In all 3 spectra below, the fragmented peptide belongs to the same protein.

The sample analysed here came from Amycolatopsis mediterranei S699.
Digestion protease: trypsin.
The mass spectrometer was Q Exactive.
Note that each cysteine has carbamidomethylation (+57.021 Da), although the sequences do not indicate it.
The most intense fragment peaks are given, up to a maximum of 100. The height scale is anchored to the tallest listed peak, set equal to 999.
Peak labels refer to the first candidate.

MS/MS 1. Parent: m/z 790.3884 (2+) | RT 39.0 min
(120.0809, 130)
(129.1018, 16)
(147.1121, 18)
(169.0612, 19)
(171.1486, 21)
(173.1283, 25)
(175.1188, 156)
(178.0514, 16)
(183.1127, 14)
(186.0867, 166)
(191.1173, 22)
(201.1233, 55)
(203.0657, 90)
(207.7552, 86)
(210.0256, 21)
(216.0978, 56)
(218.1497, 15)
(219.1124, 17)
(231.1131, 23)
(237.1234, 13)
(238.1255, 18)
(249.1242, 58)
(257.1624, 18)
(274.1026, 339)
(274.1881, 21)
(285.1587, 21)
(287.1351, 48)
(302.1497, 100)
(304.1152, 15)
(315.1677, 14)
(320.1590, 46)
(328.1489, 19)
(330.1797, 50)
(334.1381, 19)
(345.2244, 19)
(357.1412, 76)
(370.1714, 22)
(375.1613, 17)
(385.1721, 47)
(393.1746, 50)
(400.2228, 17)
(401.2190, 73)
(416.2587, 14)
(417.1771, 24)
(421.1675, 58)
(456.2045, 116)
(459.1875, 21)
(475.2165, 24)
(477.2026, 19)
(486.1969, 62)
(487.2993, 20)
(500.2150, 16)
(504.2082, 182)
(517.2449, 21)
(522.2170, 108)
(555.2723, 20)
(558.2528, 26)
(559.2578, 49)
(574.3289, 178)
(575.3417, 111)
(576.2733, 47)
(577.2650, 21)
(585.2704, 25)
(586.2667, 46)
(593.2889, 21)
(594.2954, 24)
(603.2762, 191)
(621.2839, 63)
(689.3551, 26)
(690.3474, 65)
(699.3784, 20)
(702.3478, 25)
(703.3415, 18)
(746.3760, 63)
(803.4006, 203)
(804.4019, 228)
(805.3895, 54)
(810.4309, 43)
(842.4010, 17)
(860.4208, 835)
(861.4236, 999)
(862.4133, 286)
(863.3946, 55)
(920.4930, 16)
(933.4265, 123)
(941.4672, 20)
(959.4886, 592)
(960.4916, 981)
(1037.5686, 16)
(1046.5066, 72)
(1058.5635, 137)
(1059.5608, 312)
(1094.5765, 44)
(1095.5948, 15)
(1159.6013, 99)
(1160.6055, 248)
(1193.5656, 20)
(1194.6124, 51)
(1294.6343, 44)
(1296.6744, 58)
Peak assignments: [(175.1188, "y1+"), (274.1881, "y2+"), (345.2244, "y3+"), (416.2587, "y4+"), (487.2993, "y5+"), (574.3289, "y6+"), (689.3551, "y7+"), (746.3760, "y8+"), (803.4006, "y9+"), (860.4208, "y10+"), (959.4886, "y11+"), (1058.5635, "y12+"), (1159.6013, "y13+"), (203.0657, "b2+"), (274.1026, "b3+"), (421.1675, "b4+"), (522.2170, "b5+"), (621.2839, "b6+"), (257.1624, "y2-NH3+"), (842.4010, "y10-H2O+"), (941.4672, "y11-H2O+"), (504.2082, "b5-H2O+"), (603.2762, "b6-H2O+"), (702.3478, "b7-H2O+"), (393.1746, "a4+"), (593.2889, "a6+"), (302.1497, "AFT-H2O internal"), (320.1590, "AFT internal"), (334.1381, "DAF internal"), (120.0809, "immonium F")]
First choice: SDAFTVVGGGDSAAAVR [0.99]

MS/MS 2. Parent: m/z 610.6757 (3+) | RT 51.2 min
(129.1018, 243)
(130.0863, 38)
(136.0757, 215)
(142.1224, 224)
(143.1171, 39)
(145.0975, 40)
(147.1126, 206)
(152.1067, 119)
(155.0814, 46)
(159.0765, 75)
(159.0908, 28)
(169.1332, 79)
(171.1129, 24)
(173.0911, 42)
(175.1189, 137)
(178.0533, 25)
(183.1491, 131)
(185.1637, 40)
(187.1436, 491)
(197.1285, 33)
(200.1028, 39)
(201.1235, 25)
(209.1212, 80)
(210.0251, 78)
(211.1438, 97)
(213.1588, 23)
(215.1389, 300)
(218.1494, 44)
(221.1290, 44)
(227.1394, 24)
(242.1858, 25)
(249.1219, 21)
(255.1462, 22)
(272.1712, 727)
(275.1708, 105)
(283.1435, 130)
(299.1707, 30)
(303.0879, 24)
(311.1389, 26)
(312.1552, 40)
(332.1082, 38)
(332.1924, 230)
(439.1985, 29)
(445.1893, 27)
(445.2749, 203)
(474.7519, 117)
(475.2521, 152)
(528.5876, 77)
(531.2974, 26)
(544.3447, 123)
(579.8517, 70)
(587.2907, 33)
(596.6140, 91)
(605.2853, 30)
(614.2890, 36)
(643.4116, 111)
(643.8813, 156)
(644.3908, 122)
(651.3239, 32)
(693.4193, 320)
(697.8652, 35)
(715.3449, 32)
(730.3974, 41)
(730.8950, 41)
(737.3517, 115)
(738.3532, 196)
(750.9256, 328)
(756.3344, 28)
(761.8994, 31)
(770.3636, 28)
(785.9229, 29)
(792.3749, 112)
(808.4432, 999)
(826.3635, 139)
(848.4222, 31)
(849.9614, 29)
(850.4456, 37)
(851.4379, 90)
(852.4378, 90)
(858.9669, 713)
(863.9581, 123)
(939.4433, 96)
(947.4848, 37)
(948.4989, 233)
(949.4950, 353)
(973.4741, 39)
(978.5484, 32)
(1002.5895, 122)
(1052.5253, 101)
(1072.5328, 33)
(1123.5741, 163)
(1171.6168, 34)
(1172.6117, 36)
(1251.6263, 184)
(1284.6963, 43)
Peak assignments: [(147.1126, "y1+"), (218.1494, "y2+"), (275.1708, "y3+"), (332.1924, "y4+"), (445.2749, "y5+"), (544.3447, "y6+"), (643.4116, "y7+"), (1002.5895, "y10+"), (579.8517, "y11++"), (643.8813, "y12++"), (693.4193, "y13++"), (750.9256, "y14++"), (808.4432, "y15++"), (858.9669, "y16++"), (215.1389, "b2+"), (445.1893, "b4+"), (129.1018, "y1-H2O+"), (130.0863, "y1-NH3+"), (201.1235, "y2-NH3+"), (849.9614, "y16-H2O++"), (850.4456, "y16-NH3++"), (197.1285, "b2-H2O+"), (312.1552, "b3-H2O+"), (187.1436, "a2+"), (143.1171, "LG-CO internal"), (171.1129, "LG internal"), (185.1637, "VL-CO internal"), (213.1588, "VL internal"), (299.1707, "LGGA internal"), (332.1082, "TDD internal"), (136.0757, "immonium Y")]
First choice: LTDDVQRPYVVVLGGAK [0.99]

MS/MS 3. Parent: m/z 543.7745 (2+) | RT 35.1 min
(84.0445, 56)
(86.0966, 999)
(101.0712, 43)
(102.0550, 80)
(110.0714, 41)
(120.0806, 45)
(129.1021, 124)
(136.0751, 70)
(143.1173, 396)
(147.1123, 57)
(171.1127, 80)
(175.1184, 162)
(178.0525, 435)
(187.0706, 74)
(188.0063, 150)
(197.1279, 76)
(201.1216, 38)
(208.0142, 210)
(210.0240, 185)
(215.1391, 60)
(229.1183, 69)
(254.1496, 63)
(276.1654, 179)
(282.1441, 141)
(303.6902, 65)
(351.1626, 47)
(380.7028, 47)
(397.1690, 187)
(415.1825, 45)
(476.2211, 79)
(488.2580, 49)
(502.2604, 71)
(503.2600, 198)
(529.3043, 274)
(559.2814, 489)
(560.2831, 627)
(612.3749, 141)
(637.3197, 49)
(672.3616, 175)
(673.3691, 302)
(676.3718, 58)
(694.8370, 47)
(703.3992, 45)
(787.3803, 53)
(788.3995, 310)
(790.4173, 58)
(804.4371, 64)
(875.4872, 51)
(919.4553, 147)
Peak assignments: [(175.1184, "y1+"), (276.1654, "y2+"), (502.2604, "y4+"), (559.2814, "y5+"), (672.3616, "y6+"), (187.0706, "b2+"), (415.1825, "b4+"), (282.1441, "b3-H2O+"), (397.1690, "b4-H2O+"), (102.0550, "a1+"), (84.0445, "immonium E-H2O"), (86.0966, "immonium L/I")]
First choice: EGLDIGPETR [0.99]

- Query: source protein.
  Phosphoglycerate kinase (pgk, A0A9R0NVD3).

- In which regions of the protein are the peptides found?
  LTDDVQRPYVVVLGGAK (190-206), EGLDIGPETR (300-309), SDAFTVVGGGDSAAAVR (350-366).

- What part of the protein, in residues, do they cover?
  The peptides cover 44 of the 404 residues, i.e. 11%.